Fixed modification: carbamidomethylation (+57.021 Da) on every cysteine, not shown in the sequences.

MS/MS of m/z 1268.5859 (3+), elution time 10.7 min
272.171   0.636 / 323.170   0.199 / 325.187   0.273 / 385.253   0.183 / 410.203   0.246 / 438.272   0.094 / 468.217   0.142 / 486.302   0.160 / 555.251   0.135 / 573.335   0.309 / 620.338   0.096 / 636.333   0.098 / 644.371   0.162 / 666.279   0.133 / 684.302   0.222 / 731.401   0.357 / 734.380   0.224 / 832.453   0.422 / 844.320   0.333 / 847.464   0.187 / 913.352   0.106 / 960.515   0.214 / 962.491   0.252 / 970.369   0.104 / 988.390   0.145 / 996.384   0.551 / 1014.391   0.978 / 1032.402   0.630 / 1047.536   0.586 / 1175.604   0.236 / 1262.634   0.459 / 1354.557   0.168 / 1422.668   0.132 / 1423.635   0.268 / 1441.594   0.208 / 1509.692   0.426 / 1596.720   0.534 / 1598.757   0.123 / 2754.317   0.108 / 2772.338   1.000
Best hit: GSVSHSECSTPPQSPLNIDTLSSCSQSQTSASTLPR
Probability: 0.99
PTMs: only the fixed ones
Monoisotopic mass: 3802.7374 Da
Error: -0.4 ppm
Matched intensity: 84%
Bonds covered: 21 of 35
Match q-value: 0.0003
Precursor neutral mass: 3802.736 Da
Order not fixed by the main ion series: G1-H5, S9-T10, P11-Q13, P15-L21, P35-R36
Peak annotations: 272.171 (y2); 323.170 (int PPQ); 325.187 (int PLN); 385.253 (y3); 410.203 (int PPQS); 438.272 (int PLNI); 468.217 (b5); 486.302 (y4); 555.251 (b6); 573.335 (y5); 620.338 (int PPQSPL); 644.371 (y6); 666.279 (b7-H2O); 684.302 (b7); 731.401 (y7); 832.453 (y8); 844.320 (b8); 913.352 (b9-H2O); 960.515 (y9); 1014.391 (b10-H2O); 1032.402 (b10); 1047.536 (y10); 1175.604 (y11); 1262.634 (y12); 1354.557 (b13); 1422.668 (y13); 1441.594 (b14); 1509.692 (y14); 1596.720 (y15); 2754.317 (y26-H2O); 2772.338 (y26)

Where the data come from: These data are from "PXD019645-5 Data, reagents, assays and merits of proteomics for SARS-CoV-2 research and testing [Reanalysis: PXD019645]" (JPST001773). Proteins were subjected to digestion with trypsin. The instrument in this experiment was Orbitrap Fusion Lumos.